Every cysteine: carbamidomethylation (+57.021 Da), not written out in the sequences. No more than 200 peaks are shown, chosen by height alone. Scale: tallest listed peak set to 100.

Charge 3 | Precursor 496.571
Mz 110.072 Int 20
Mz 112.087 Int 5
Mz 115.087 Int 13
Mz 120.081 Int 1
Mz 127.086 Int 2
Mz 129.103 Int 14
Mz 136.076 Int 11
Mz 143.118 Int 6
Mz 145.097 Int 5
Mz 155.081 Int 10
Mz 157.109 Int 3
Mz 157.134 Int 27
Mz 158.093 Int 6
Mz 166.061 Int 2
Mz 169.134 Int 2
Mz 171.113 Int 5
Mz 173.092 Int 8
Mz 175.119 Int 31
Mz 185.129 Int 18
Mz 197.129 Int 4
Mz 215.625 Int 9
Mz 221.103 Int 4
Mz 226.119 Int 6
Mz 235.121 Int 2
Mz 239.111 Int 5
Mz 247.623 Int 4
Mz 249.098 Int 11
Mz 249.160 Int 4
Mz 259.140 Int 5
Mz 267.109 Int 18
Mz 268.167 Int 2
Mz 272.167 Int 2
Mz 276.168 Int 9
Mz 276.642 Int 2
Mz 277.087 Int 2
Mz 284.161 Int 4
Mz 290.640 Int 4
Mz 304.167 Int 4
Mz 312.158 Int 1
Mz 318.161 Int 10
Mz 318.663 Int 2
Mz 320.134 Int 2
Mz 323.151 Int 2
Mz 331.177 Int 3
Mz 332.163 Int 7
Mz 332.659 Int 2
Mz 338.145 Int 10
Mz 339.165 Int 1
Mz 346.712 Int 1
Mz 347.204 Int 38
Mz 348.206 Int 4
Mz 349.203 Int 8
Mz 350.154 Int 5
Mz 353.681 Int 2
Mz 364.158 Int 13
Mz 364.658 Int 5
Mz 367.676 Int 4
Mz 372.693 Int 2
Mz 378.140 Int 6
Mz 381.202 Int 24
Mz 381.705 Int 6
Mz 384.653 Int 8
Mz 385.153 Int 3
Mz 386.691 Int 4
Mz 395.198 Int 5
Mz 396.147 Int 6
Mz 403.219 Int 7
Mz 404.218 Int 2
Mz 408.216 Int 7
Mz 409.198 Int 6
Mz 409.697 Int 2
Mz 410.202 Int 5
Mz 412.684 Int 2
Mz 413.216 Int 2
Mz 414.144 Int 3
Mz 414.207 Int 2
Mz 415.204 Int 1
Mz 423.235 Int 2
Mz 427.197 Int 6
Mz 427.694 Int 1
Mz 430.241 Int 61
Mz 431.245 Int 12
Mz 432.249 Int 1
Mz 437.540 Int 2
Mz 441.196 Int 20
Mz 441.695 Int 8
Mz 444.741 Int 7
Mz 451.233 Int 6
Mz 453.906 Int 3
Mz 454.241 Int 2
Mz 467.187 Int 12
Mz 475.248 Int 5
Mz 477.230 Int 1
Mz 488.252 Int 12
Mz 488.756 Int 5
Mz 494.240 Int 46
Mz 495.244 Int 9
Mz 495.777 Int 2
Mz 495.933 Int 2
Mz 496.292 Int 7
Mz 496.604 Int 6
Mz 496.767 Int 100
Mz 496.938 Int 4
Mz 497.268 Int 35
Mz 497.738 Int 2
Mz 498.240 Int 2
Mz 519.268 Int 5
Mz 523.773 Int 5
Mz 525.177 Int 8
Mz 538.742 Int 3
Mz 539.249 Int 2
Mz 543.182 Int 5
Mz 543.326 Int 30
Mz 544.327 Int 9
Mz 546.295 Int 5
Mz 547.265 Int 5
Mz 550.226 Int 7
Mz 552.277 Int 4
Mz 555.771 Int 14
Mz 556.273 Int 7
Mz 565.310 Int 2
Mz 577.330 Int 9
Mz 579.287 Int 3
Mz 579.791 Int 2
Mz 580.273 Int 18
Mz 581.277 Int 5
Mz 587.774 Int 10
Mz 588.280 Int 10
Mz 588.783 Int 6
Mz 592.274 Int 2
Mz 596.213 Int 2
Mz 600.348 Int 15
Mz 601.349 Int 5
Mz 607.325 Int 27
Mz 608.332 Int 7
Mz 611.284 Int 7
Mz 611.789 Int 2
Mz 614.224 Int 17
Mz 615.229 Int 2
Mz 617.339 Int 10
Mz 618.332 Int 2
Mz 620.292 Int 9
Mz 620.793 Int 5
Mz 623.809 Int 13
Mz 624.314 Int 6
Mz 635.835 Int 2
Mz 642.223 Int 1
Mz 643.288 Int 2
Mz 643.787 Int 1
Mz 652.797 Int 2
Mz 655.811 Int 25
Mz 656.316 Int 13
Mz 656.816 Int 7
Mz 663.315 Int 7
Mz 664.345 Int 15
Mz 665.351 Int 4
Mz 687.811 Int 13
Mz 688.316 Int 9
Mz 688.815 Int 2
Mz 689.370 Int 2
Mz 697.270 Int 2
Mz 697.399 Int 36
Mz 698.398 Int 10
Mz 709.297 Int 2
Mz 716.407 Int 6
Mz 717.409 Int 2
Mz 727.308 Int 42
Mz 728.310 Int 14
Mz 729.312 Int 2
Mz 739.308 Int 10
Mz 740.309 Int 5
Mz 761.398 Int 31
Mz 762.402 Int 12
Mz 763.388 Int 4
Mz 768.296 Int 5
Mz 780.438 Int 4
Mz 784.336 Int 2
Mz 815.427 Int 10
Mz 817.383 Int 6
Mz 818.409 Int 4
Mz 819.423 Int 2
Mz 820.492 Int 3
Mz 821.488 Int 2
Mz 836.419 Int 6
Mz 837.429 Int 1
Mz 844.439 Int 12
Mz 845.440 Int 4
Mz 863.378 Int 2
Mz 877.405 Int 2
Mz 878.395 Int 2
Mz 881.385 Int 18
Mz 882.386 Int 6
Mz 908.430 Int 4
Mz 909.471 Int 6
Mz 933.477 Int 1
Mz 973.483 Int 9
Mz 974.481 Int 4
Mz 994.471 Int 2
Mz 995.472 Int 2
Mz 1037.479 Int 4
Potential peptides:
1. LAEHEM[Oxidation]PGLM[Oxidation]ATR - 99%
Formula: C61H102N18O21S2 | Calculated mass: 1486.6908 Da | Bonds covered: 12 of 12 | Precursor neutral mass: 1486.691 Da | Residues the ladder does not order: none
What each peak is: 175.119 [y1], 276.168 [y2], 347.204 [y3], 494.240 [y4], 247.623 [y4^2], 607.325 [y5], 304.167 [y5^2], 664.345 [y6], 761.398 [y7], 381.202 [y7^2], 908.430 [y8], 1037.479 [y9], 587.774 [y10^2], 687.811 [y12^2], 185.129 [b2], 451.233 [b4], 226.119 [b4^2], 580.273 [b5], 290.640 [b5^2], 727.308 [b6], 364.158 [b6^2], 412.684 [b7^2], 881.385 [b8], 441.196 [b8^2], 994.471 [b9], 157.109 [y1-18], 158.093 [y1-17], 259.140 [y2-17], 430.241 [y4-64], 215.625 [y4-64^2], 239.111 [y4-17^2], 543.326 [y5-64], 272.167 [y5-64^2], 600.348 [y6-64], 697.399 [y7-64], 349.203 [y7-64^2], 372.693 [y7-17^2], 844.439 [y8-64], 973.483 [y9-64], 555.771 [y10-64^2], 643.288 [y11-18^2], 655.811 [y12-64^2], 709.297 [b6-18], 817.383 [b8-64], 863.378 [b8-18], 157.134 [a2], 423.235 [a4], 552.277 [a5], 127.086 [int(PG-28)], 143.118 [int(GL-28)], 145.097 [int(AT-28)], 155.081 [int(PG)], 171.113 [int(GL)], 173.092 [int(AT)], 249.098 [int(EH-18)], 267.109 [int(EH)], 268.167 [int(PGL)], 277.087 [int(EM[Oxidation])], 320.134 [int(AEH-18)], 332.163 [int(LM[Oxidation]A)], 338.145 [int(AEH)], 414.144 [int(HEM[Oxidation])], 415.204 [int(M[Oxidation]PGL)], 467.187 [int(AEHE)], 110.072 [Imm-H], 112.087 [Imm-R-17], 348.206 [y3 M+1], 364.658 [b6^2 M+1], 381.705 [y7^2 M+1], 431.245 [y4-64 M+1], 432.249 [y4-64 M+2], 441.695 [b8^2 M+1], 495.244 [y4 M+1], 544.327 [y5-64 M+1], 556.273 [y10-64^2 M+1], 581.277 [b5 M+1], 588.280 [y10^2 M+1], 588.783 [y10^2 M+2], 601.349 [y6-64 M+1], 608.332 [y5 M+1], 643.787 [y11-18^2 M+1], 656.316 [y12-64^2 M+1], 656.816 [y12-64^2 M+2], 665.351 [y6 M+1], 688.316 [y12^2 M+1], 688.815 [y12^2 M+2], 698.398 [y7-64 M+1], 728.310 [b6 M+1], 729.312 [b6 M+2], 762.402 [y7 M+1], 845.440 [y8-64 M+1], 882.386 [b8 M+1], 974.481 [y9-64 M+1], 995.472 [b9 M+1]

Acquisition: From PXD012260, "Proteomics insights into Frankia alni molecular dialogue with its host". The specimen is from Frankia alni ACN14a. Sample details: strain: ACN14a. Digest: trypsin. MS instrument: Q Exactive.